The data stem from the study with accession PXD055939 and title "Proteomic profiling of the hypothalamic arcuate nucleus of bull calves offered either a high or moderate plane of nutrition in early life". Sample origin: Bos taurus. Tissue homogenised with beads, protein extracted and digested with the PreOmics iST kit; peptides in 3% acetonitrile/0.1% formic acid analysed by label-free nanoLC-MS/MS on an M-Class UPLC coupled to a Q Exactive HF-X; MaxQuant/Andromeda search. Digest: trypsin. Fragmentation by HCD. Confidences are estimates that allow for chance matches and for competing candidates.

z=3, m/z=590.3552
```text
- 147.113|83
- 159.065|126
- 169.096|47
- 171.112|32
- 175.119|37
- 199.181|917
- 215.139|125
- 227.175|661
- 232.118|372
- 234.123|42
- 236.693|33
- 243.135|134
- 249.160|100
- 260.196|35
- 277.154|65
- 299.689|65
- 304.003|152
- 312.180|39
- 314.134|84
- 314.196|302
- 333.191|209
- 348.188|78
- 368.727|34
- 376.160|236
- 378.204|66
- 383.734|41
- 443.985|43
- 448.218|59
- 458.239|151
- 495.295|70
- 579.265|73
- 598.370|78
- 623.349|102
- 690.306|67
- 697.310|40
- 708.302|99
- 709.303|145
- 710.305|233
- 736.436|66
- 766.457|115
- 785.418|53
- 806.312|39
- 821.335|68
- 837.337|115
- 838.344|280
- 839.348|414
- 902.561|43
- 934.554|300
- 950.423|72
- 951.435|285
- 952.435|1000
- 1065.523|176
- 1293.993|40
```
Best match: PAALAAQLVPAPAPAAALR
Reliability: probable, 85%
Other possibilities: n/a
Elemental formula: C81H137N23O21 | Precursor mass error: +4.4 ppm | Matched intensity: 11% | Backbone bonds with an ion: 8 of 18 | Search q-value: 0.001 | Organism: Bos taurus | Precursor neutral mass: 1768.044 Da | Residues whose order the peaks leave open: P1-A2, A3-A6, P10-A11, P12-A13, P14-L18
Fragment matches: 175.119: y1, 598.370: y6, 299.689: y6(2+), 766.457: y8, 383.734: y8(2+), 934.554: y10, 169.096: b2, 495.295: b6, 623.349: b7, 736.436: b8